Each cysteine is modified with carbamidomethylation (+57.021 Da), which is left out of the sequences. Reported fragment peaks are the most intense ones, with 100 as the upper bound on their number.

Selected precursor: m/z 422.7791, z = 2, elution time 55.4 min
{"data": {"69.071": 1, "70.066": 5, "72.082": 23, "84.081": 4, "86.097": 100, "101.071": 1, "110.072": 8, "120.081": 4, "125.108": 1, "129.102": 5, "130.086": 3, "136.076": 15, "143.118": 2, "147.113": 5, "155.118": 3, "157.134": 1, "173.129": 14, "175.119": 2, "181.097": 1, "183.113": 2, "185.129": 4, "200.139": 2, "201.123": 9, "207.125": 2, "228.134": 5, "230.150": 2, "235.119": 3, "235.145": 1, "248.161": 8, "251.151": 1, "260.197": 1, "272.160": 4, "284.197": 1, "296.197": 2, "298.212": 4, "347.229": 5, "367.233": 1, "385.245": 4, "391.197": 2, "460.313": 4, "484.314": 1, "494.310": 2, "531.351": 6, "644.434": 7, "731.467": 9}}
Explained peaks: L/I immonium (86.097) | V immonium (72.082) | a2 (173.129) | b2 (201.123) | y7 (731.467) | y2 (248.161) | y6 (644.434) | y5 (531.351) | y1 (147.113) | y1-18 (129.102) | y3 (347.229) | b4 (385.245) | internal SLA (272.160) | K-17 immonium (84.081) | internal LA (185.129) | y4 (460.313) | internal LAL (298.212) | y1-17 (130.086) | b2-18 (183.113) | b3-18 (296.197) | y2-18 (230.150) | internal LA-28 (157.134) | b4-18 (367.233) | internal ALV (284.197)
Leading candidate: LSLALVTK
Probability correct: 99%
Modifications: none
Monoisotopic mass: 843.5430 Da
Error: +0.8 ppm
Explained intensity: 78%
Bond coverage: 7 of 7
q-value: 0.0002
Species: Myxococcus xanthus
Neutral mass: 843.544 Da
Order taken from the database: none

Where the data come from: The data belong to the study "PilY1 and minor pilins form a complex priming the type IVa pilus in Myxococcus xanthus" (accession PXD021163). Organism(s): Myxococcus xanthus DK 1622. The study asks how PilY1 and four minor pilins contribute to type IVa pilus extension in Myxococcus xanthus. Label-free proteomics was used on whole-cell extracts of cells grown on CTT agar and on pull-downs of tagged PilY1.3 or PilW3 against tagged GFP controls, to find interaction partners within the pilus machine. Digestion protease: trypsin. The peptides were measured on Q Exactive.